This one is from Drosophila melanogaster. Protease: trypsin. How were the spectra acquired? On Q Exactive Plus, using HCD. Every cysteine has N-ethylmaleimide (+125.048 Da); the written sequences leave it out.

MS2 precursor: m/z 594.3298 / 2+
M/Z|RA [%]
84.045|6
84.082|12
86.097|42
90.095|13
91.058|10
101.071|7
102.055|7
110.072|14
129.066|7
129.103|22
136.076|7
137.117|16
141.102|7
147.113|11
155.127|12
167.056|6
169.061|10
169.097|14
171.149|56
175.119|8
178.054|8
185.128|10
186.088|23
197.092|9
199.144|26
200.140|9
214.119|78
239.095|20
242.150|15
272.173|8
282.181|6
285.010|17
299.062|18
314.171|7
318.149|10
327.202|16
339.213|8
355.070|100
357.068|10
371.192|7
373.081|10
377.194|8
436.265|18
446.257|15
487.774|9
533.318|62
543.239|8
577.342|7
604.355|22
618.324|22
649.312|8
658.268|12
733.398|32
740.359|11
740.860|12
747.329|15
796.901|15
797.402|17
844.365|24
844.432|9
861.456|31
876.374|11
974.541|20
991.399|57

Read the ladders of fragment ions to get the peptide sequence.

A neutral mass of 1186.645 Da follows from the precursor at m/z 594.3298 with charge 2+.

Stepping through the y ions from the C-terminus, beginning from water plus a proton (19.018):
y1 155.127: +136.109 = K(+8.01)
y3 339.213: +184.086 = a mass that would fit P + S
y4 436.265: +97.052 = P
y5 533.318: +97.053 = P
y6 604.355: +71.037 = A
y7 733.398: +129.043 = E
y8 861.456: +128.058 = Q
y9 974.541: +113.085 = L/I
The last y ion falls 213.11 short of MH+, which corresponds to a mass that would fit G + R, or N + V

Starting from a proton (1.007), the b series reads from the N-terminus:
b2 214.119: +213.112 = a mass that would fit G + R, or N + V
b3 327.202: +113.083 = L/I

That gives [213.112]LQEAPP[184.086]K[Label:13C(6)15N(2)]; these steps do not settle the rest. Any L could be I.

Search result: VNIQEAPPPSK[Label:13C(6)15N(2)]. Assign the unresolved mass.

- VN: calculated 213.111, observed 213.112
- PS: calculated 184.085, observed 184.086
Whole peptide: calculated 1186.644 Da, measured 1186.645.

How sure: almost certain
Peak labels: 155.13 y1 +K[Label:13C(6)15N(2)], 339.21 y3 +PS, 436.27 y4 +P, 533.32 y5 +P, 604.36 y6 +A, 733.40 y7 +E, 861.46 y8 +Q, 974.54 y9 +I, 487.77 y9++, 214.12 b2 +VN, 327.20 b3 +I, 137.12 y1-H2O, 844.43 y8-NH3, 197.09 b2-NH3, 371.19 internal IQE, 84.05 immonium E-H2O, 86.10 immonium L/I, 101.07 immonium Q, 102.06 immonium E